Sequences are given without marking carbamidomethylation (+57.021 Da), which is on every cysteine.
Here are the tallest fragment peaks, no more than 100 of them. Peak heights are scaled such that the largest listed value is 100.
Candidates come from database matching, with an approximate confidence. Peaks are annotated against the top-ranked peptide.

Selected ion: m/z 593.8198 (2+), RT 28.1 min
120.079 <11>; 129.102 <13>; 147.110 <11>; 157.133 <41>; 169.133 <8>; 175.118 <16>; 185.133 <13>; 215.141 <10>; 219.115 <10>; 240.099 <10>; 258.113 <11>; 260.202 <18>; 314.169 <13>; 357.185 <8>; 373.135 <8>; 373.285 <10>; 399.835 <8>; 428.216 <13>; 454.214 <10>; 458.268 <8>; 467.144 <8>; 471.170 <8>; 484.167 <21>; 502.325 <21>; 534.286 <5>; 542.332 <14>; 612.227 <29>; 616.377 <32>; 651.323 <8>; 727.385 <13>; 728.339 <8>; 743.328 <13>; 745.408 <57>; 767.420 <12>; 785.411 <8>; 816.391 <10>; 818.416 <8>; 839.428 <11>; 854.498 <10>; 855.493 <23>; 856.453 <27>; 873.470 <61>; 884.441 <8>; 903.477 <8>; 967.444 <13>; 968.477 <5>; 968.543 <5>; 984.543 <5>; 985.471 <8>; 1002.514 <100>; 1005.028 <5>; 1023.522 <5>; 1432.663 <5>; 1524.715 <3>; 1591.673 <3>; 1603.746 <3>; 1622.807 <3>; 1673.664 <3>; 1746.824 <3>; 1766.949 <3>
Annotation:
260.202	y2
373.285	y3
502.325	y4
616.377	y5
745.408	y6
873.470	y7
1002.514	y8
314.169	b3
129.102	y1-H2O
727.385	y6-H2O
856.453	y7-NH3
985.471	y8-NH3
157.133	a2
373.135	internal ENE
Likeliest peptide: ALEQENELLK
Match confidence: confident
PTMs: none | Explained intensity: 50%

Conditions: This sample is of Cyprinus carpio origin. Conditions of this sample: material: skin mucus; treatment: Ichthyophthirius multifiliis exposure by cohabitation; time: 1 day post-exposure; group: exposed 1 day. Enzyme used for proteolysis: trypsin. Acquisition was done on TripleTOF 5600.